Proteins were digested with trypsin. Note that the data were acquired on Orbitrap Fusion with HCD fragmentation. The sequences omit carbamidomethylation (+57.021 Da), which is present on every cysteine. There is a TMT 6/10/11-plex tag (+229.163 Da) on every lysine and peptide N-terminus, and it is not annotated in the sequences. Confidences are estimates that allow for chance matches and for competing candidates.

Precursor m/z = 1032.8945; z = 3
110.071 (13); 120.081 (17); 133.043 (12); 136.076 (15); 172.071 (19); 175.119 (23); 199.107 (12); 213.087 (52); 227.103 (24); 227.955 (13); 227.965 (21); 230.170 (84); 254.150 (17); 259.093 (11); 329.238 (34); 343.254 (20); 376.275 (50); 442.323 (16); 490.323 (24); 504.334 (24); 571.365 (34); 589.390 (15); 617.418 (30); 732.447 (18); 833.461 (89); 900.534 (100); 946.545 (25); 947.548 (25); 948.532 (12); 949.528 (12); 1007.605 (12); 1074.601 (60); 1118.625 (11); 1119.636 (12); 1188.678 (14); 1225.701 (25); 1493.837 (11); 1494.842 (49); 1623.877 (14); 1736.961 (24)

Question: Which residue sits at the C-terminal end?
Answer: Lysine [K].

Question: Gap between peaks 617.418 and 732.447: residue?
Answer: The residue mass of aspartate (D) is 115.027, which matches the gap of 115.029.

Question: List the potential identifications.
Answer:
1. IFVEDLQLNGQVNGDPDIPADLQK | 0.99

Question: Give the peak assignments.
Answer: Imm-F at 120.081, internal-NG at 172.071, internal-DP at 213.087, cleaved tag at 230.170, b1 at 343.254, y1 at 376.275, b2 at 490.323, y2 at 504.334, b3 at 589.390, y3 at 617.418, y4 at 732.447, b5 at 833.461, y6 at 900.534, b6 at 946.545, b6 M+1 at 947.548, b7 at 1074.601, y9 at 1225.701

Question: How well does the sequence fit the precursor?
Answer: +2.3 ppm, based on a calculated m/z of 1032.8921.

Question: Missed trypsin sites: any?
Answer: There are none.

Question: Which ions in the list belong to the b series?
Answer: b1, b2, b3, b5, b6 and b7.

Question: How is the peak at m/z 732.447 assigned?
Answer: m/z: 732.447 | Ion: y4 | Description: the last 4 residues (DLQK), charge 1+